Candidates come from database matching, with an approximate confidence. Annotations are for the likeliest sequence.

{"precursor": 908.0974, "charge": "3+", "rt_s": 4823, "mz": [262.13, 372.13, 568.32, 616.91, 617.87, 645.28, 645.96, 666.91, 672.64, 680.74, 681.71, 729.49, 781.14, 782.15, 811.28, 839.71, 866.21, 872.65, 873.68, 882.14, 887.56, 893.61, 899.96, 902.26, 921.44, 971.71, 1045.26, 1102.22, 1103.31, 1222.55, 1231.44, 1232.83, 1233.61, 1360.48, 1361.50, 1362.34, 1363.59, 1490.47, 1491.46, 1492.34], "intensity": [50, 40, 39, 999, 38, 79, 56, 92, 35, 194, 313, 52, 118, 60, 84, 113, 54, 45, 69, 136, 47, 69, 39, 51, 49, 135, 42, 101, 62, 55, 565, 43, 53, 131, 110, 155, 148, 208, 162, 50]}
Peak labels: 262.13 y2 +SR, 781.14 y6, 882.14 y7 +T, 1045.26 y8 +Y, 1102.22 y9 +G, 1362.34 y11 +PY, 681.71 y11++, 1490.47 y13 +GA, 372.13 b4++, 616.91 b8++, 645.28 b9++ +G, 1360.48 b10 +A, 680.74 b10++, 811.28 b12++ +PY, 839.71 b13++ +G, 971.71 b15++ +YT, 1231.44 b19++, 782.15 y6 isotope, 1103.31 y9 isotope, 1361.50 b10 isotope, 1491.46 y13 isotope
Candidate sequences:
- [+229.1629]-ELRDFNLDGAPYGYTPFC[+57.0215]DSR [99%]
Modified residues: a TMT 6/10/11-plex tag on the N-terminus and carbamidomethylation on C18 | Formula: C118[13C]4H177N30[15N]O38S | Theoretical neutral mass: 2721.2696 Da | Error: +0.3 ppm | Intensity explained: 78% | Bonds covered: 9 of 20 | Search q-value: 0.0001 | From protein: UDP-glucose:glycoprotein glucosyltransferase 1 (Uggt1, Q6P5E4) | Position in protein: 1369-1389 | Precursor neutral mass: 2721.270 Da | Residues whose order the peaks leave open: E1-D4, F5-D8, P11-Y12, P16-D19, S20-R21

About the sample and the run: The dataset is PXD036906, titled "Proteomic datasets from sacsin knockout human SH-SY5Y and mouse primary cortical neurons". The sample is from Mus musculus. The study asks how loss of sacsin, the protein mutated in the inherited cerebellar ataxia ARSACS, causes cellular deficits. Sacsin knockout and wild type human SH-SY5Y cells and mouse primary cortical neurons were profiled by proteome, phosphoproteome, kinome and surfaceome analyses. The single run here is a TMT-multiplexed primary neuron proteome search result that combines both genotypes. Protein digestion was performed with trypsin. Peptides were fragmented with CID. Fragment tolerance: 0.5 m/z.